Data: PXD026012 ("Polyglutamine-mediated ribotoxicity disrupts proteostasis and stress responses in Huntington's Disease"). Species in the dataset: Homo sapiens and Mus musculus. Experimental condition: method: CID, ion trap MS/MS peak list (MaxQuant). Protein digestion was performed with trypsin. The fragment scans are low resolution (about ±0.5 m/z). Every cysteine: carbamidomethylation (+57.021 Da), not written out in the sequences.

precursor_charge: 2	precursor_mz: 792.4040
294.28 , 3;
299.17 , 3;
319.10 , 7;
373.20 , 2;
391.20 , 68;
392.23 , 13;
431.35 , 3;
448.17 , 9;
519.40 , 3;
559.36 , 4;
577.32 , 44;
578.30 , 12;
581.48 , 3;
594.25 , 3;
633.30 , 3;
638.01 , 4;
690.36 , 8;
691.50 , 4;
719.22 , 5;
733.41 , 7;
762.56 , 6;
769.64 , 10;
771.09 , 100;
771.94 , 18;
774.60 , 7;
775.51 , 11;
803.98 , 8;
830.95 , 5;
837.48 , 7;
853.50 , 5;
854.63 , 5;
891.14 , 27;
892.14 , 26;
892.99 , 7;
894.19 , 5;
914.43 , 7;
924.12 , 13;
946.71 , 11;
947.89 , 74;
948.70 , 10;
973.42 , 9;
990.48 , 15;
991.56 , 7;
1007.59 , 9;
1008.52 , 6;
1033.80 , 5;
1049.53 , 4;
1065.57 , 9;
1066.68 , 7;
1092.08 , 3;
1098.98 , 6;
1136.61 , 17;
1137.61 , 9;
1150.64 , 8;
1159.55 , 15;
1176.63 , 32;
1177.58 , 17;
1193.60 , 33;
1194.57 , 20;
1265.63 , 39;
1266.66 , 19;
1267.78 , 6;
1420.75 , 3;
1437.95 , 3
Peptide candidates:
- [Carbamyl]-FKEANNFLWPFK (80%)
- FK[Carbamyl]EANNFLWPFK (10%)
The site of the modification is ambiguous.
Measured neutral mass: 1582.793 Da
Ion assignments for the leading candidate: 294.28 [y2], 319.10 [b2], 373.20 [y3-H2O], 391.20 [y3], 392.23 [y3 isotope], 431.35 [b3-NH3], 448.17 [b3], 519.40 [b4], 559.36 [y4-H2O], 577.32 [y4], 578.30 [y4 isotope], 633.30 [b5], 690.36 [y5], 691.50 [y5 isotope], 837.48 [y6], 990.48 [b8-NH3], 991.56 [b8-NH3 isotope], 1007.59 [b8], 1008.52 [b8 isotope], 1065.57 [y8], 1066.68 [y8 isotope], 1136.61 [y9], 1137.61 [y9 isotope], 1176.63 [b9-NH3], 1177.58 [b9-NH3 isotope], 1193.60 [b9], 1194.57 [b9 isotope], 1265.63 [y10], 1266.66 [y10 isotope], 1420.75 [b11-NH3]